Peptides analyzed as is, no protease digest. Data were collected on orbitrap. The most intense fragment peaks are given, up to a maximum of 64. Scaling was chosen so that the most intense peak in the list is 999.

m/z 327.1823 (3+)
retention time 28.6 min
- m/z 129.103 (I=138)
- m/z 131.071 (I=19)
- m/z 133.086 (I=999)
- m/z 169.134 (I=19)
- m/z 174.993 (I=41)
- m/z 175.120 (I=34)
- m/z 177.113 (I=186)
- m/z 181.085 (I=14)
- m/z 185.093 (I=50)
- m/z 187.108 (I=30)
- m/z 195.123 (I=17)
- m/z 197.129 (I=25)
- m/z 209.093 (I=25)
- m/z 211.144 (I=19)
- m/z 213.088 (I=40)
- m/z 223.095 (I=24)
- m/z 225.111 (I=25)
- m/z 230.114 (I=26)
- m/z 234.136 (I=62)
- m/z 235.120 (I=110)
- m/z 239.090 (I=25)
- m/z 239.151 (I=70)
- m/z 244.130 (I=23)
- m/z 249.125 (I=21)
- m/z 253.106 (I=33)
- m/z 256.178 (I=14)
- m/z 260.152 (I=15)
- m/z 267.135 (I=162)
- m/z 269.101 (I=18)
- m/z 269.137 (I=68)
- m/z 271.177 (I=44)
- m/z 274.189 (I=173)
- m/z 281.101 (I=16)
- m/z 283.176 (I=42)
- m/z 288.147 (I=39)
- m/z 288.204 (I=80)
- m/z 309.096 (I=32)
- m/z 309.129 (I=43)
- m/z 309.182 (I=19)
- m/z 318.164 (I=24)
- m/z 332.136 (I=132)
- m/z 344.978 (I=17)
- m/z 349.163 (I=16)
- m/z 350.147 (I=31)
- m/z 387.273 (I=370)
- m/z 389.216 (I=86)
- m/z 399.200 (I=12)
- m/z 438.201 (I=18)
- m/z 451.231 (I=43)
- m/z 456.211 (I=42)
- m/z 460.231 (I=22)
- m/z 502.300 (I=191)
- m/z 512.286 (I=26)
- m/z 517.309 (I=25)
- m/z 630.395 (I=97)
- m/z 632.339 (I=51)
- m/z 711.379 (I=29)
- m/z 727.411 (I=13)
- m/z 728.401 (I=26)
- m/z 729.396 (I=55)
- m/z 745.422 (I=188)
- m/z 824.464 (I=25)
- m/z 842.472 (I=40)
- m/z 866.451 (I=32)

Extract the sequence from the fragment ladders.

A neutral mass of 978.525 Da follows from the precursor at m/z 327.1823 with charge 3+.

y series, C-terminal residue first, counted from water plus a proton (19.018):
y2 288.204: +269.186 = maybe L/I + R; order not shown
y3 387.273: +99.069 = V
y4 502.300: +115.027 = D
y5 630.395: +128.095 = K
y6 745.422: +115.027 = D
y7 842.472: +97.050 = P
MH+ - last y ion: 137.06 = H

b series (read from the N-terminus; start 1.007, a proton):
b2 235.120: +234.113 = maybe A + Y, or F + S, or H + P; order not shown
b3 350.147: +115.027 = D

These singly charged ions give only part of the sequence: HPDKDV[269.186].

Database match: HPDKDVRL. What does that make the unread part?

Gap 269.186 -> RL (269.185)
The peptide's calculated mass is 978.525 Da.

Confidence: almost certain, 99%
Peaks accounted for: 387.273 y(3), 502.300 y(4), 745.422 y(6), 332.136 b(3)-H2O, 235.120 b(2), 630.395 y(5), 288.204 y(2), 271.177 y(2)-NH3, 456.211 int PDKD, 842.472 y(7), 350.147 b(3), 711.379 int PDKDVR, 728.401 y(6)-NH3, 824.464 y(7)-H2O, 460.231 b(4)-H2O, 727.411 y(6)-H2O